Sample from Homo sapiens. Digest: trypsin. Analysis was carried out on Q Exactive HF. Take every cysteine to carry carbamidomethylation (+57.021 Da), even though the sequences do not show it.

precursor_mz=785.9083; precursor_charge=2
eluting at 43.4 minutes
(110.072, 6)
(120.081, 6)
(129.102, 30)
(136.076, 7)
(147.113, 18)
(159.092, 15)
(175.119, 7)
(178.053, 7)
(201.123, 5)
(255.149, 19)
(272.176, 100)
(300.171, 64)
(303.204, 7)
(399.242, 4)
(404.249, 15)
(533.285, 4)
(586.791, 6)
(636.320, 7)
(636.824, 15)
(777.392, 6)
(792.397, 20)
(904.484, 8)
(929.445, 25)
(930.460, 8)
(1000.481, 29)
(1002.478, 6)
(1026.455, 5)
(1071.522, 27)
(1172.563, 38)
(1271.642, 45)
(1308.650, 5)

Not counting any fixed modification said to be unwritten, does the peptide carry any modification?
No reportable modification.

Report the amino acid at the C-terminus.
The residue is lysine (K).

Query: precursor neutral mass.
1569.802 Da. Working: subtract the proton mass 1.00728 from the m/z, then multiply by 2.

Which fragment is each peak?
{"147.113": "y1+", "303.204": "y3+", "404.249": "y4+", "533.285": "y5+", "792.397": "y7+", "929.445": "y8+", "1000.481": "y9+", "1071.522": "y10+", "1172.563": "y11+", "586.791": "y11++", "1271.642": "y12+", "636.320": "y12++", "300.171": "b2+", "399.242": "b3+", "129.102": "y1-H2O+", "272.176": "a2+", "777.392": "precursor-NH3++", "201.123": "int(VT)", "110.072": "imm. H", "159.092": "imm. W"}

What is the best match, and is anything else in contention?
WIVTAAHCVETGVK
Match probability: 99%

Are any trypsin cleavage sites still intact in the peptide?
No missed sites.

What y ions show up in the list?
y1, y3, y4, y5, y7, y8, y9, y10, y11 and y12.